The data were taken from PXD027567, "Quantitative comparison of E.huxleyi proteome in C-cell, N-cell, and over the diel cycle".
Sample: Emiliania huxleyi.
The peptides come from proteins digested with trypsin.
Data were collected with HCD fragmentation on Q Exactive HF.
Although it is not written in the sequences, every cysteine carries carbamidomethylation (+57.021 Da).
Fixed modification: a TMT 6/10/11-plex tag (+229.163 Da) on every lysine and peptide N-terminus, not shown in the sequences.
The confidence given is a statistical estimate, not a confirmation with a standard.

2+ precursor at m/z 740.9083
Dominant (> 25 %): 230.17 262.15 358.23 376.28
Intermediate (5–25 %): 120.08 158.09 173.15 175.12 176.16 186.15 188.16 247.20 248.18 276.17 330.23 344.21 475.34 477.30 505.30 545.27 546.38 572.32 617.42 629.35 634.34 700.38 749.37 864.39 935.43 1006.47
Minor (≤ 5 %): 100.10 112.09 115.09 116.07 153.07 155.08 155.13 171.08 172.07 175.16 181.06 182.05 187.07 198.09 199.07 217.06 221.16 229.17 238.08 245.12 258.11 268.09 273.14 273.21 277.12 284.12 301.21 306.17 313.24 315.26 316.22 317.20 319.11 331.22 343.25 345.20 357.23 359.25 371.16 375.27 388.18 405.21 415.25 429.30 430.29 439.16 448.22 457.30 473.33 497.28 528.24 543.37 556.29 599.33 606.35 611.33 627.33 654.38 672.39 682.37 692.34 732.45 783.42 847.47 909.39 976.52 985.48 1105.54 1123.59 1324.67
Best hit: QFEDDAAVK
Probability: 0.99
Formula: C60[13C]8H107N13[15N]2O21; Monoisotopic mass: 1479.7975 Da; Bonds covered: 8 of 8; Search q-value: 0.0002
Peak labels:
376.28 → y1
475.34 → y2
546.38 → y3
617.42 → y4
732.45 → y5
847.47 → y6
976.52 → y7
1123.59 → y8
358.23 → b1
505.30 → b2
634.34 → b3
749.37 → b4
864.39 → b5
935.43 → b6
1006.47 → b7
1105.54 → b8
359.25 → y1-NH3
330.23 → a1
477.30 → a2
606.35 → a3
258.11 → internal DAA
120.08 → Imm-F
230.17 → cleaved tag
Probably co-isolated: NLDGAM(ox)SDM(ox)NGCFPGESR, 3+, precursor 740.32. Ions: y1 175.12, y2 262.15, y4 448.22, b2 457.30, y5 545.27, b3 572.32, b4 629.35, y6 692.34, b5 700.38, y8 909.39